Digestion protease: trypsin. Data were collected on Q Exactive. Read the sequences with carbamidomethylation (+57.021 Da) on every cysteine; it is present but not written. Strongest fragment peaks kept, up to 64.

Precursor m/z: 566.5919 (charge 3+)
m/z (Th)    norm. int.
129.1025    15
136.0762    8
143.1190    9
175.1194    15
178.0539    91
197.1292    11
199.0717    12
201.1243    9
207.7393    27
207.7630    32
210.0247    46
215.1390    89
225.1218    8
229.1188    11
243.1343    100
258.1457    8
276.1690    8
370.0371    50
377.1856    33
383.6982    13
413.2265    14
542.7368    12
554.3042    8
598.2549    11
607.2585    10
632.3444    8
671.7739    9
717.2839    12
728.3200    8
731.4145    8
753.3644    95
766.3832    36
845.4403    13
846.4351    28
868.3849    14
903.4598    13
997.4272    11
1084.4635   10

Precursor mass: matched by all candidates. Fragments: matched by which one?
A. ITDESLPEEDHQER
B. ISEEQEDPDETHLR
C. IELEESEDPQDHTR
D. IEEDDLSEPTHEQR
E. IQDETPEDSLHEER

Choice C (IELEESEDPQDHTR). b and y ions matched: 2 for A, 2 for B, 13 for C, 3 for D and 1 for E.

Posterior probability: 0.99
Matched peaks: 243.1343 -> b2; 753.3644 -> y6; 215.1390 -> a2; 377.1856 -> y6++; 175.1194 -> y1; 413.2265 -> y3; 868.3849 -> y7; 542.7368 -> y9++; 598.2549 -> y10-H2O++; 997.4272 -> y8; 607.2585 -> y10++; 1084.4635 -> y9; 671.7739 -> y11++; 276.1690 -> y2; 728.3200 -> y12++; 225.1218 -> b2-H2O